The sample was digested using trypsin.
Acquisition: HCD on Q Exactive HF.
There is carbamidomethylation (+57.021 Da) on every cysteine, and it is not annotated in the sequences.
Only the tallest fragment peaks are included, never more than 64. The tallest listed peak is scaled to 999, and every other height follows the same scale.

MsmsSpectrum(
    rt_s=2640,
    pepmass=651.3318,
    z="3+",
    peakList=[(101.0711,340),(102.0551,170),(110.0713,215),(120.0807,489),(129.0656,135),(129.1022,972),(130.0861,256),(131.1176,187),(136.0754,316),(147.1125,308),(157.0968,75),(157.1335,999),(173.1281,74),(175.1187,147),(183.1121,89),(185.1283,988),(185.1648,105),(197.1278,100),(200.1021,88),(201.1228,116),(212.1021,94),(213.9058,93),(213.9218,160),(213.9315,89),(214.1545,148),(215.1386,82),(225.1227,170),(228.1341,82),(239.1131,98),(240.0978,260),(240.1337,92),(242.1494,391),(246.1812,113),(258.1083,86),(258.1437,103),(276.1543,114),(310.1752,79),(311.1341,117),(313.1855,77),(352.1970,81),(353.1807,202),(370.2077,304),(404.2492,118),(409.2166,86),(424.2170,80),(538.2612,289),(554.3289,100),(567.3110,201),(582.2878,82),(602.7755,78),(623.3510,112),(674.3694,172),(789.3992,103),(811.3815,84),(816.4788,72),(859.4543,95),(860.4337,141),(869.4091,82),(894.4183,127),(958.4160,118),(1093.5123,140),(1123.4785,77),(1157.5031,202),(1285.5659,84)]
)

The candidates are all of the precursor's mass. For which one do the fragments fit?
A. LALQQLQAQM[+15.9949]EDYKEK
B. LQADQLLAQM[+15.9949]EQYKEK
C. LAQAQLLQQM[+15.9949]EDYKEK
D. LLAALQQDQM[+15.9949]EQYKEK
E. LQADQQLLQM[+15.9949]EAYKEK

LALQQLQAQM[+15.9949]EDYKEK, candidate A. Matched b and y ions per candidate: 10 for A, 6 for B, 8 for C, 4 for D and 6 for E.

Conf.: very high, 99%
Fragment matches:
m/z 147.1125: y1
m/z 276.1543: y2
m/z 404.2492: y3
m/z 567.3110: y4
m/z 811.3815: y6
m/z 958.4160: y7
m/z 1157.5031: y9
m/z 1285.5659: y10
m/z 185.1283: b2
m/z 554.3289: b5
m/z 129.1022: y1-H2O
m/z 130.0861: y1-NH3
m/z 258.1437: y2-H2O
m/z 894.4183: y7-CH4SO
m/z 1093.5123: y9-CH4SO
m/z 157.1335: a2
m/z 313.1855: int(ALQ)
m/z 370.2077: int(LQQ)
m/z 101.0711: Imm-Q
m/z 102.0551: Imm-E
m/z 136.0754: Imm-Y